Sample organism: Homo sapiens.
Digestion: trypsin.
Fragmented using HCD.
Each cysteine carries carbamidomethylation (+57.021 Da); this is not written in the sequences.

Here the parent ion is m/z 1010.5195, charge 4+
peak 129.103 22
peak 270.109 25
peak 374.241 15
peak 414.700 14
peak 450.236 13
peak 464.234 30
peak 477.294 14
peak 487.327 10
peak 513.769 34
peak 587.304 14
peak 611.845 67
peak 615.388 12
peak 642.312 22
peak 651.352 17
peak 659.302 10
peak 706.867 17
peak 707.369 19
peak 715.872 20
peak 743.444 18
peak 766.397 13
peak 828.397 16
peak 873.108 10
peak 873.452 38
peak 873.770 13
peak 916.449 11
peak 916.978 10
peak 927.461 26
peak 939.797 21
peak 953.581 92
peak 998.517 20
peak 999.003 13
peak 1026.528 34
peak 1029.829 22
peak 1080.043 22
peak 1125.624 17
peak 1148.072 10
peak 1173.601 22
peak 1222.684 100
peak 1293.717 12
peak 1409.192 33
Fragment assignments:
y3 +NLK 374.241
y4 +L 487.327
y5 +Q 615.388
y6 +Q 743.444
y8 +PI 953.581
y8^2 477.294
y10 +GD 1125.624
y11 +P 1222.684
y11^2 611.845
y12 +A 1293.717
b5 642.312
b6 +W 828.397
b6^2 414.700
b7 +V 927.461
b7^2 464.234
b8 +V 1026.528
b8^2 513.769
b9 +F 1173.601
b9^2 587.304
b10^2 +K 651.352
b11^2 +E 715.872
b12^2 +T 766.397
b15^2 +TLS 916.978
b16^2 +Y 998.517
b17^2 +Y 1080.043
b21^3 873.108
b23^2 +EA 1409.192
b23^3 939.797
y1-H2O 129.103
b11-H2O^2 706.867
int(PGD) 270.109
b11-H2O^2 isotope 707.369
Matches:
- GYRQHWVVFKETTLSYYKSQDEAPGDPIQQLNLK	very strong, 99%
Modifications: none
Chemical formula: C184H276N48O55
Monoisotopic mass: 4038.0276 Da
Protein match: Fermitin family homolog 3 (FERMT3, Q86UX7)
Protein's organism: Homo sapiens